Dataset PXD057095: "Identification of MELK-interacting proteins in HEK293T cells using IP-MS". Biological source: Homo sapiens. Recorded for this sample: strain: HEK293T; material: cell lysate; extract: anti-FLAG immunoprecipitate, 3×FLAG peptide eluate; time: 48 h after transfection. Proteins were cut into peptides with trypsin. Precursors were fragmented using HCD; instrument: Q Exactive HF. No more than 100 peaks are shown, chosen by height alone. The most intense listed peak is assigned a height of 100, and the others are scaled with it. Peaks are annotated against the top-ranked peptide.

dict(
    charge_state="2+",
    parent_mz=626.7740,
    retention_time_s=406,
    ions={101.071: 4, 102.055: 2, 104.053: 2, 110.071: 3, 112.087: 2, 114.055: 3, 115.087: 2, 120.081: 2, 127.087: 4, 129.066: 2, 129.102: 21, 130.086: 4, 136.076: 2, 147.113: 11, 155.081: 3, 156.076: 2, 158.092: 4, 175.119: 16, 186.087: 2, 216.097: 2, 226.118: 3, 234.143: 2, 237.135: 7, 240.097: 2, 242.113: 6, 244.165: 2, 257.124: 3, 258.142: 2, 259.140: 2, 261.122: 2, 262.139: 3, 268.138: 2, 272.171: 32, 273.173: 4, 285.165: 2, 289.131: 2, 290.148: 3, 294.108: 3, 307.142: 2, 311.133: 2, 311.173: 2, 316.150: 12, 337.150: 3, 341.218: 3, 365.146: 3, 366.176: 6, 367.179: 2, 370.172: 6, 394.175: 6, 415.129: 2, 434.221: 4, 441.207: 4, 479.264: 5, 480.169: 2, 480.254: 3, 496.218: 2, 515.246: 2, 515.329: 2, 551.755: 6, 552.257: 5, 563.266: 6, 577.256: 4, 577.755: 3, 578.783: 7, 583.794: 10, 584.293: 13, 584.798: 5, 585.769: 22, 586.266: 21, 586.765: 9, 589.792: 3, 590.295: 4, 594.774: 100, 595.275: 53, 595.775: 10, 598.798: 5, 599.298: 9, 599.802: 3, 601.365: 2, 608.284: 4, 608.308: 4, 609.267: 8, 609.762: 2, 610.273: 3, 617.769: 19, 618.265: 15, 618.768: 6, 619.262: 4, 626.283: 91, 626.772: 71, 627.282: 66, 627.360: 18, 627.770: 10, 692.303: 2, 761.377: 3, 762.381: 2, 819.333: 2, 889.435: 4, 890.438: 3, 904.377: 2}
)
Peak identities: 594.774 [precursor-CH4SO²⁺] | 626.772 [precursor²⁺] | 595.275 [precursor-CH4SO²⁺ M+1] | 617.769 [precursor-H2O²⁺] | 175.119 [y1] | 618.265 [precursor-H2O²⁺ M+1] | 595.775 [precursor-CH4SO²⁺ M+2] | 563.266 [y4] | 618.768 [precursor-H2O²⁺ M+2] | 101.071 [a1] | 158.092 [y1-NH3] | 434.221 [y3] | 112.087 [immonium R-NH3] | 285.165 [b2] | 289.131 [y2-NH3] | 268.138 [b2-NH3] | 102.055 [immonium E] | 104.053 [immonium M] | 692.303 [y5] | 819.333 [b6]
What it could be:
1. QREM(+15.99)EEQMR (good, 90%)
Molecular formula: C47H81N17O19S2
Theoretical neutral mass: 1251.5336 Da
Precursor error: -0.1 ppm
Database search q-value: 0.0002
Protein: Splicing factor, proline- and glutamine-rich (SFPQ, P23246)
Position in protein: 582-590
Taxon: Homo sapiens